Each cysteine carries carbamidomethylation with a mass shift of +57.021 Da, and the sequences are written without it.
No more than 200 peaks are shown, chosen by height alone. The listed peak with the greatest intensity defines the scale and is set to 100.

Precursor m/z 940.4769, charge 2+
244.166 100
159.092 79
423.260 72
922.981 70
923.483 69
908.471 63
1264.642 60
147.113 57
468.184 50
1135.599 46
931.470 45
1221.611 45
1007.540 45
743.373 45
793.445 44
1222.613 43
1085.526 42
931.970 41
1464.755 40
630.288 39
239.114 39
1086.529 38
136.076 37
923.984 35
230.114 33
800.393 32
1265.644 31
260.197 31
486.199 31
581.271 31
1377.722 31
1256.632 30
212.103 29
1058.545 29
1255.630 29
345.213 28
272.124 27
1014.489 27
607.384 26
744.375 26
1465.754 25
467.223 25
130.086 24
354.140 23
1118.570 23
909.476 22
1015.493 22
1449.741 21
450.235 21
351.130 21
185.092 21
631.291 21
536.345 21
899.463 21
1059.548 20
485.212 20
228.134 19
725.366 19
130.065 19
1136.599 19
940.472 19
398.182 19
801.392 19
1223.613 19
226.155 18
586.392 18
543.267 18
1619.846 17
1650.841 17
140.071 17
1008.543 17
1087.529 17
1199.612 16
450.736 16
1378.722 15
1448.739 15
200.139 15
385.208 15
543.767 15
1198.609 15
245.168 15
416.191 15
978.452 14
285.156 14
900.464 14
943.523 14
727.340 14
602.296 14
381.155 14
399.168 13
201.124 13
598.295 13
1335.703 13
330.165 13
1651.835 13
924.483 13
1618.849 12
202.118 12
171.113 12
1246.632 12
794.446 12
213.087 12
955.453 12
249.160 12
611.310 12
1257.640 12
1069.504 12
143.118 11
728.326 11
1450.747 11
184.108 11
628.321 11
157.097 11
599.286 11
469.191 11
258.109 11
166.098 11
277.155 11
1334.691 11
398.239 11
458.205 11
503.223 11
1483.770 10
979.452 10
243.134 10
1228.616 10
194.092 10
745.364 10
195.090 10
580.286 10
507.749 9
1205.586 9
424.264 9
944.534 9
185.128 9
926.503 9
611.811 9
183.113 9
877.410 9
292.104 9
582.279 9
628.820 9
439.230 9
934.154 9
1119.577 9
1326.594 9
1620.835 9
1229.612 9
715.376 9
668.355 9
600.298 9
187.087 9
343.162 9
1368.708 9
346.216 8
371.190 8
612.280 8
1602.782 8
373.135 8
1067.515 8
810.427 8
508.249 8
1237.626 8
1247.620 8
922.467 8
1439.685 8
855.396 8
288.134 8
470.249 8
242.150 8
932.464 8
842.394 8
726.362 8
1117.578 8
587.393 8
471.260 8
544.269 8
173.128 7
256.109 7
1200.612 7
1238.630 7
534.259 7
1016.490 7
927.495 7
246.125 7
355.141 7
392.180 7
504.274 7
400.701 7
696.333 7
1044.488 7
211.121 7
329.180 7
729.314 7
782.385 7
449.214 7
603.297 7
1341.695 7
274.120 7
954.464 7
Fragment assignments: y1 = 147.11, y2 = 260.20, y3 = 423.26, y4 = 536.35, y5 = 607.38, y7 = 793.45, y8 = 908.47, y9 = 1007.54, y9^2 = 504.27, y10 = 1135.60, y11 = 1264.64, y12 = 1377.72, y13 = 1464.76, y14 = 1650.84, b2 = 230.11, b3 = 416.19, b4 = 503.22, y1-17 = 130.09, y10-18 = 1117.58, y10-17 = 1118.57, y11-18 = 1246.63, y11-17 = 1247.62, b2-18 = 212.10, b2-17 = 213.09, b3-18 = 398.18, b3-17 = 399.17, b4-18 = 485.21, b4-17 = 486.20, b5-18 = 598.30, b5-17 = 599.29, b6-18 = 727.34, b6-17 = 728.33, b7-18 = 855.40, b8-18 = 954.46, b8-17 = 955.45, b9-18 = 1069.50, b12-18 = 1326.59, b13-18 = 1439.69, a2 = 202.12, precursor-18^2 = 931.47, precursor^2 = 940.47, internal SL-28 = 173.13, internal SL-18 = 183.11, internal AI = 185.13, internal QV-28 = 200.14, internal SL = 201.12, internal QV = 228.13, internal LE = 243.13, internal WS-28 = 246.13, internal IY-28 = 249.16, internal WS-18 = 256.11, internal EQ = 258.11, internal VDG = 272.12, internal WS = 274.12, internal IY = 277.16, internal TW = 288.13, internal SLE = 330.17, internal QVD = 343.16, internal LEQ = 371.19, internal DGEA = 373.14, Imm-Y = 136.08, Imm-W = 159.09, y3 M+1 = 424.26, y7 M+1 = 794.45, y8 M+1 = 909.48, precursor-18^2 M+1 = 931.97, precursor-18^2 M+2 = 932.46, y9 M+1 = 1008.54, y10-17 M+1 = 1119.58, y10 M+1 = 1136.60, y11 M+1 = 1265.64, y12 M+1 = 1378.72, y13 M+1 = 1465.75, y14 M+1 = 1651.84
Rank 1: QTWSLEQVDGEAIYLK, 99%
Modified residues: none
Theoretical neutral mass: 1878.9363 Da
Matched intensity: 43%
Bonds covered: 13 of 15
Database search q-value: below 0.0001
Observed mass: 1878.939 Da
Stretches of unproven order: Q1-T2, G10-E11

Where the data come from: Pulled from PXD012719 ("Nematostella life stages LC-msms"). The sample is from Nematostella vectensis. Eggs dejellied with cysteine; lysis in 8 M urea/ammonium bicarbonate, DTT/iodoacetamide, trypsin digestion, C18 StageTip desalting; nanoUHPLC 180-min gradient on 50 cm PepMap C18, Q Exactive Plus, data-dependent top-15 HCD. The protease used was trypsin. Frag. method: HCD.